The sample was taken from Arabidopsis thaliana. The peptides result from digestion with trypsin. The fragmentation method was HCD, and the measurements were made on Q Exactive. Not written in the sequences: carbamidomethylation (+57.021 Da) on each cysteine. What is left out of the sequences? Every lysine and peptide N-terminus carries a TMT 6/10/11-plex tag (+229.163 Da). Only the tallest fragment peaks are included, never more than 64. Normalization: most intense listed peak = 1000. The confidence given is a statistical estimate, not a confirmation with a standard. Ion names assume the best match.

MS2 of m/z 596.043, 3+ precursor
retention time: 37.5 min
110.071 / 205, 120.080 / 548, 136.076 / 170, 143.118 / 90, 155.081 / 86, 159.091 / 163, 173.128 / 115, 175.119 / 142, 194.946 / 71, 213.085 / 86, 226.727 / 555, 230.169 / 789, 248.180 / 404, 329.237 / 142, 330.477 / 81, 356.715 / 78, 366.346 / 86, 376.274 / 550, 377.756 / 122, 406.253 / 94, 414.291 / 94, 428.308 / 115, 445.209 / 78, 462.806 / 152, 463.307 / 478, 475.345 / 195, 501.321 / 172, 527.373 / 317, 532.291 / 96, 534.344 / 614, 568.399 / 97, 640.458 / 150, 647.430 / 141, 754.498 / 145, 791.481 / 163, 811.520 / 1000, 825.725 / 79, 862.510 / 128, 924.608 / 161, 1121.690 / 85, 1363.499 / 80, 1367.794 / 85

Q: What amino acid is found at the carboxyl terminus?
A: Lysine (K)

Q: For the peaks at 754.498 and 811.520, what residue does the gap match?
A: The gap amounts to 57.022; the matching residue is glycine (G) at residue mass 57.021.

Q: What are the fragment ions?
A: intact tag = 230.17 | b1+ = 329.24 | y1+ = 376.27 | b2+ = 428.31 | y2+ = 463.31 | b3+ = 527.37 | y3+ = 534.34 | b4+ = 640.46 | y4+ = 647.43 | b6+ = 754.50 | y6+ = 791.48 | b7+ = 811.52 | y7+ = 862.51 | b8+ = 924.61 | b11-H2O+ = 1121.69

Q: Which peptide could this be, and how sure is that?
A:
1) VVVIGGGIAGSLASK 99%

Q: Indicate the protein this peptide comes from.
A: (thale cress) hypothetical protein (AT9943_LOCUS12701, A0A7G2EQ42), residues 14 to 28; the same sequence is also encoded elsewhere (other genes: 2).

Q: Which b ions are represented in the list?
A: b1, b2, b3, b4, b6, b7 and b8.